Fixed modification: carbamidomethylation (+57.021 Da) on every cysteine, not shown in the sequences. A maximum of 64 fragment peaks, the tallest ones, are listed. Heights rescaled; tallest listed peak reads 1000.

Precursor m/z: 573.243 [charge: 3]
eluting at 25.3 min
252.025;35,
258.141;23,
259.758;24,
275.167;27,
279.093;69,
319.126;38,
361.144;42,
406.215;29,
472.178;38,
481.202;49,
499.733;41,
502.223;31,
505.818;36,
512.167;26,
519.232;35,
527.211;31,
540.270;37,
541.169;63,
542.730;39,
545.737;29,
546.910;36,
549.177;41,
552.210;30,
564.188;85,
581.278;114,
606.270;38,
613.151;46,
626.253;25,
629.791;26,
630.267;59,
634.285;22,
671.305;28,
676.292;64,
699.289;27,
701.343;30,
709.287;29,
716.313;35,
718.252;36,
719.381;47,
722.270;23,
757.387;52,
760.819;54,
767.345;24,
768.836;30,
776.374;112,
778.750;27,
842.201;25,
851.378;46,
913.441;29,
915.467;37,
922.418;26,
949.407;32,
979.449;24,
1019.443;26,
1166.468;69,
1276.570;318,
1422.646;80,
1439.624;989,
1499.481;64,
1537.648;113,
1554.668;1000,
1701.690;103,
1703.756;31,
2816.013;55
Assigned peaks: 275.167 y2 | 519.232 y4 | 606.270 y5 | 776.374 y7 | 913.441 y8 | 581.278 y10^2+ | 1276.570 y11 | 1439.624 y12 | 1554.668 y13 | 279.093 b2 | 722.270 b12^2+ | 258.141 y2-NH3 | 502.223 y4-NH3 | 701.343 y6-H2O | 629.791 y11-H2O^2+ | 630.267 y11-NH3^2+ | 1537.648 y13-NH3 | 768.836 y13-H2O^2+ | 527.211 internal YDFT
Best hit: YDYDFTHGLSDEQK (0.99)
Modifications: none; Intensity explained: 63%; Cleavages seen: 9 of 13; Organism: Periconia digitata; Cleavage: one end was not made by the enzyme; Order not shown by the fragments: F5-T6, G8-L9, D11-E12, Q13-K14

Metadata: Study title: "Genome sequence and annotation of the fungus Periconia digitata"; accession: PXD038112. The analysed material came from Periconia digitata. Sample details: strain: Y3 (CNCM I-4278); material: mycelium. The protease here was trypsin. Instrument | timsTOF Pro.